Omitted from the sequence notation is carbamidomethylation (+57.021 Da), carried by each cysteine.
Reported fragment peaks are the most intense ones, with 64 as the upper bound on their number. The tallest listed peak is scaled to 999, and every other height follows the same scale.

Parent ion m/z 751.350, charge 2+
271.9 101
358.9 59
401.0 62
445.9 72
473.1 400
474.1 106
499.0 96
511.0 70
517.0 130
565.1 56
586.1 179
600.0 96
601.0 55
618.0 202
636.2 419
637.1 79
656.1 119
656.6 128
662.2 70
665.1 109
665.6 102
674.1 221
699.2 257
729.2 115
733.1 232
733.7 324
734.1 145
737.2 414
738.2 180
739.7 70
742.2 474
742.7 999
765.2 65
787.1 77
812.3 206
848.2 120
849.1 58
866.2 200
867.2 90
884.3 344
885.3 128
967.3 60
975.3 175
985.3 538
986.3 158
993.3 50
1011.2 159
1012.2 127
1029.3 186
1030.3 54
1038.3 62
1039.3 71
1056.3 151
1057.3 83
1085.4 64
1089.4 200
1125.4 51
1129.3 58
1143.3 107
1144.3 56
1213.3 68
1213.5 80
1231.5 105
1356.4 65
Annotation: 473.1 [y5], 636.2 [y6 +Y], 737.2 [y7 +T], 884.3 [y8 +F], 985.3 [y9 +T], 1056.3 [y10 +A], 1143.3 [y11 +S], 665.1 [y12++ +W], 358.9 [b3 +GDW], 445.9 [b4 +S], 517.0 [b5 +A], 618.0 [b6 +T], 765.2 [b7 +F], 866.2 [b8 +T], 1029.3 [b9 +Y], 967.3 [y9-H2O], 1038.3 [y10-H2O], 1039.3 [y10-NH3], 1125.4 [y11-H2O], 656.1 [y12-H2O++], 499.0 [b5-H2O], 600.0 [b6-H2O], 848.2 [b8-H2O], 1011.2 [b9-H2O], 742.2 [precursor-H2O++], 474.1 [y5 13C], 637.1 [y6 13C], 738.2 [y7 13C], 849.1 [b8-H2O 13C], 867.2 [b8 13C], 885.3 [y8 13C], 986.3 [y9 13C], 1012.2 [b9-H2O 13C], 1030.3 [b9 13C], 1057.3 [y10 13C], 1144.3 [y11 13C]
Candidate: GDWSATFTYPTGAK - 99%
Mods: none; Calculated mass: 1500.6885 Da; Bonds covered: 8 of 13; Residues whose order the peaks leave open: G1-D2, P10-K14

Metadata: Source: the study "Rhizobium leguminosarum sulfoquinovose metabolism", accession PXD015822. Material from Rhizobium cf. leguminosarum was analysed. Recorded for this sample: material: whole cell lysate; treatment: sulfoquinovose. The peptides result from digestion with trypsin. Spectra from LTQ Orbitrap Elite, fragmentation method CID. Fragment masses are of low resolution, good to about 0.5 m/z.